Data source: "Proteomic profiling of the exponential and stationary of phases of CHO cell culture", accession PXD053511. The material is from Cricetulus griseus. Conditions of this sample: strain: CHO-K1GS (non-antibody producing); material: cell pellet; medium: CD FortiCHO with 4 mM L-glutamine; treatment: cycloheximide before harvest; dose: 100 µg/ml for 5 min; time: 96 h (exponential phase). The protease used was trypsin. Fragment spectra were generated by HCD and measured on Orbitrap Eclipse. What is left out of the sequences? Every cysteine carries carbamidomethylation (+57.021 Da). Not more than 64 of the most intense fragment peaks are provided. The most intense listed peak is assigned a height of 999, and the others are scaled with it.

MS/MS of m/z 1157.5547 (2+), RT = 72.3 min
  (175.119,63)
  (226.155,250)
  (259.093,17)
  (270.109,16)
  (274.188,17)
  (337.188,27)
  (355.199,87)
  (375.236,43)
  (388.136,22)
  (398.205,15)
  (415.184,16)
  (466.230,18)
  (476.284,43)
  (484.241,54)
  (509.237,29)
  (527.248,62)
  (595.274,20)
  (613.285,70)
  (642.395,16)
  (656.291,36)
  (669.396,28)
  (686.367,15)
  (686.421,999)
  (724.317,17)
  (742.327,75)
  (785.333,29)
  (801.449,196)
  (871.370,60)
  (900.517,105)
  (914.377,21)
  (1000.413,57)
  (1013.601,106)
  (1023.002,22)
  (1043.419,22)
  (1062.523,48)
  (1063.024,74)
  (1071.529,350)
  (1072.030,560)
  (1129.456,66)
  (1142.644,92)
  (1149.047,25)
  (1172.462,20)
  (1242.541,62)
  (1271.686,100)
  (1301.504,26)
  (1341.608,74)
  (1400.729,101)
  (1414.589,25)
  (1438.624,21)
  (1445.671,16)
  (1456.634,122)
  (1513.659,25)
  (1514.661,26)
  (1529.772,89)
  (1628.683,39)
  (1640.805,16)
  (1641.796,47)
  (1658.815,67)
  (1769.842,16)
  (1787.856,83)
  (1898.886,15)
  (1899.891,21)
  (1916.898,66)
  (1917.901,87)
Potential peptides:
* GDPKEEEEEEELVDPLTTVR (confidence 99%)
Chemical formula: C97H156N24O41 | Cleavages seen: 17 of 19 | Protein: Cytochrome b-c1 complex subunit 6 (LOC100771461, A0A3L7I4Y0) | Location: 14-33 | Taxon: Cricetulus griseus | Observed mass: 2313.095 Da | Termini: one end was not made by the enzyme | Order taken from the database: G1-D2, P15-L16
Fragment assignments:
  (175.119,63) y1
  (226.155,250) internal PK
  (259.093,17) internal EE
  (270.109,16) b3
  (274.188,17) y2
  (337.188,27) internal PKE-H2O
  (355.199,87) internal PKE
  (375.236,43) y3
  (388.136,22) internal EEE
  (398.205,15) b4
  (415.184,16) none
  (466.230,18) none
  (476.284,43) y4
  (484.241,54) internal PKEE
  (509.237,29) b5-H2O
  (527.248,62) b5
  (595.274,20) none
  (613.285,70) internal PKEEE
  (642.395,16) none
  (656.291,36) b6
  (669.396,28) y6-NH3
  (686.367,15) none
  (686.421,999) y6
  (724.317,17) none
  (742.327,75) internal PKEEEE
  (785.333,29) b7
  (801.449,196) y7
  (871.370,60) none
  (900.517,105) y8
  (914.377,21) b8
  (1000.413,57) none
  (1013.601,106) y9
  (1023.002,22) y17++
  (1043.419,22) b9
  (1062.523,48) y18-H2O++
  (1063.024,74) y18-NH3++
  (1071.529,350) y18++
  (1072.030,560) y18++ isotope
  (1129.456,66) none
  (1142.644,92) y10
  (1149.047,25) precursor-NH3++
  (1172.462,20) b10
  (1242.541,62) none
  (1271.686,100) y11
  (1301.504,26) b11
  (1341.608,74) none
  (1400.729,101) y12
  (1414.589,25) b12
  (1438.624,21) none
  (1445.671,16) none
  (1456.634,122) none
  (1513.659,25) b13
  (1514.661,26) b13 isotope
  (1529.772,89) y13
  (1628.683,39) b14
  (1640.805,16) y14-H2O
  (1641.796,47) y14-NH3
  (1658.815,67) y14
  (1769.842,16) y15-H2O
  (1787.856,83) y15
  (1898.886,15) y16-H2O
  (1899.891,21) y16-NH3
  (1916.898,66) y16
  (1917.901,87) y16 isotope